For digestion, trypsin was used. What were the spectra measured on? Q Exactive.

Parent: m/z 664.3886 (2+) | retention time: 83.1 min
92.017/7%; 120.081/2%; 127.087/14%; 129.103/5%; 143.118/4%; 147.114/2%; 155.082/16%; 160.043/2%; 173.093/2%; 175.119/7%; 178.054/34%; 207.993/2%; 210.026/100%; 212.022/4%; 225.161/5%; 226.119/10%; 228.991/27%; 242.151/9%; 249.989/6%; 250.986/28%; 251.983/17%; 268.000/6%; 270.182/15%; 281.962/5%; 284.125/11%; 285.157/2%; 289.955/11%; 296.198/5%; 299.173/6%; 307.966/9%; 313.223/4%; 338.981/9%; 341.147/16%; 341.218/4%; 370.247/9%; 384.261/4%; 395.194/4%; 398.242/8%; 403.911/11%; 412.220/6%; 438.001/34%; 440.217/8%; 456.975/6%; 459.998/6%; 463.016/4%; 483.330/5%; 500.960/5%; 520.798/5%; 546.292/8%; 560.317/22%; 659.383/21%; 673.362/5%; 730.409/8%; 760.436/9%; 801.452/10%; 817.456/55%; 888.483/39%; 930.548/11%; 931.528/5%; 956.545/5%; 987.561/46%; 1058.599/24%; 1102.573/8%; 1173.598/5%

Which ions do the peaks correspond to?
- y1 +R, 175.12
- y6, 560.32
- y7 +V, 659.38
- y8 +T, 760.44
- y9 +G, 817.46
- y10 +L, 930.55
- y11 +G, 987.56
- y12 +A, 1058.60
- b3 +VGI, 270.18
- b4 +A, 341.22
- b5 +G, 398.24
- y12-H2O++, 520.80
- a2, 129.10
- a4, 313.22
- a5, 370.25
- internal GIA, 242.15
- internal GIAG, 299.17

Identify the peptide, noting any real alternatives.
VGIAGLGTVGASVAR
Confidence in the match: 0.99
Other contenders: n/a
Likely interfering peptide: GPADVSAAIEQAAK, charge 2, m/z 664.35; its peaks: y1 147.11, b2 155.08, b3 226.12, b4 341.15, b5 440.22, y5 546.29, y7 730.41, y8 801.45, y9 888.48, y11 1102.57